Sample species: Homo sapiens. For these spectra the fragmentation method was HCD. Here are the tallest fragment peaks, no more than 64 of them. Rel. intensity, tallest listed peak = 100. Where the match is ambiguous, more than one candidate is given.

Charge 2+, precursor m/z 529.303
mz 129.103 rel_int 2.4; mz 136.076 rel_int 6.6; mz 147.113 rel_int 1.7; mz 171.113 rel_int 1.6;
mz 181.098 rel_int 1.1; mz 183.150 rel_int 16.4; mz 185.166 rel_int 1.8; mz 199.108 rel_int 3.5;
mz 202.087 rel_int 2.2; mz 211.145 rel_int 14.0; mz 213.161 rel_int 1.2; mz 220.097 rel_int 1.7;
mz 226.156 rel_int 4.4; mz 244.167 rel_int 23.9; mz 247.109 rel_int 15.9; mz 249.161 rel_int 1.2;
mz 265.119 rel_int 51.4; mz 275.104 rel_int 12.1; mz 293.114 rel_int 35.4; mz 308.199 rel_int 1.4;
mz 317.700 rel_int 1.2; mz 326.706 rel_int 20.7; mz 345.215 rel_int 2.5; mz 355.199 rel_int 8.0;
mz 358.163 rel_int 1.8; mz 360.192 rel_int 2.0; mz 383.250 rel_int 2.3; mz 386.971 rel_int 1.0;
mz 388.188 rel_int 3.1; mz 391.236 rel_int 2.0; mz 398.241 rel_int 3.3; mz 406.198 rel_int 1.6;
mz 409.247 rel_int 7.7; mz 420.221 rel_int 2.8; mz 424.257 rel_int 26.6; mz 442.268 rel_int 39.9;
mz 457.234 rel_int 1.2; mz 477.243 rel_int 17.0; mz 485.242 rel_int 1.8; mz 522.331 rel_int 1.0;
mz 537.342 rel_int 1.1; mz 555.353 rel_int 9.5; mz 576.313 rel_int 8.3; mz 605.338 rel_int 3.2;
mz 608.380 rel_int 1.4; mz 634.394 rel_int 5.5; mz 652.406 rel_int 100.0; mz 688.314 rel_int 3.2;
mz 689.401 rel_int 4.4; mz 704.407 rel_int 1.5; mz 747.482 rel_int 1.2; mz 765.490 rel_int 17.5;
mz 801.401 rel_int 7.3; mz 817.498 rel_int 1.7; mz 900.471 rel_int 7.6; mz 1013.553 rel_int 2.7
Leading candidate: Q(deam)YLPLPTPK, 0.99
Mods: deamidation on Q1; Molecular formula: C51H80N10O14; Theoretical neutral mass: 1056.5855 Da; Share of listed intensity explained: 80%; Bonds covered: 7 of 8; From protein: Heat shock 70 kDa protein 13 (HSPA13, P48723); Measured neutral mass: 1056.591 Da
Matched peaks: 129.103 is y1-H2O, 136.076 is immonium Y, 147.113 is y1, 171.113 is internal-PT-CO, 181.098 is internal-PT-H2O, 183.150 is internal-LP-CO, 199.108 is internal-PT, 211.145 is internal-LP, 226.156 is y2-H2O, 244.167 is y2, 265.119 is a2, 275.104 is b2-H2O, 293.114 is b2, 308.199 is internal-PLP, 317.700 is y6-H2O++, 326.706 is y6++, 345.215 is y3, 383.250 is y7++, 388.188 is b3-H2O, 406.198 is b3, 409.247 is internal-PLPT, 424.257 is y4-H2O, 442.268 is y4, 485.242 is b4-H2O, 537.342 is y5-H2O, 555.353 is y5, 634.394 is y6-H2O, 652.406 is y6, 747.482 is y7-H2O, 765.490 is y7